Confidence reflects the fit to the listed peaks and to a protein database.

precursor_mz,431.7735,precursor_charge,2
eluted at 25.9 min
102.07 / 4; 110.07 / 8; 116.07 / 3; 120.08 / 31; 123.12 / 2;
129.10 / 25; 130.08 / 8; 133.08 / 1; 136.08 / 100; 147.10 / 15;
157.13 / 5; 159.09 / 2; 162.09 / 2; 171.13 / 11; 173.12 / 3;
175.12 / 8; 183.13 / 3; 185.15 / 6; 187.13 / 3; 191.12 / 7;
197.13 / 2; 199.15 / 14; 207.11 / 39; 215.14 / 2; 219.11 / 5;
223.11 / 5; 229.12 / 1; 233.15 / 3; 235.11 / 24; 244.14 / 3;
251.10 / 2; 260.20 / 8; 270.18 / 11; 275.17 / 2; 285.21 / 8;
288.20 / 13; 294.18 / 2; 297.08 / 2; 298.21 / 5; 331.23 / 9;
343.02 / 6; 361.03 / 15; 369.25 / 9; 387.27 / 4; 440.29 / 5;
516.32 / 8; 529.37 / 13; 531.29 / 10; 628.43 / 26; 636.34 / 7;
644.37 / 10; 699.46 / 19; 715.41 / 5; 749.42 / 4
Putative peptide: YAVVVALK
Certainty: 0.95
PTMs: none
Elemental formula: C42H71N9O10
Share of listed intensity explained: 52%
Backbone bonds with an ion: 5 of 7
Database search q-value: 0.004
Neutral mass: 861.532 Da
Order not fixed by the main ion series: L7-K8
Ion assignments: y1-H2O (129.10) | imm. Y (136.08) | a2 (207.11) | b2 (235.11) | y2 (260.20) | int. AVV (270.18) | y3 (331.23) | int. AVVV (369.25) | y5 (529.37) | y6 (628.43) | y7 (699.46)

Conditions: Peptides were produced with trypsin as the protease.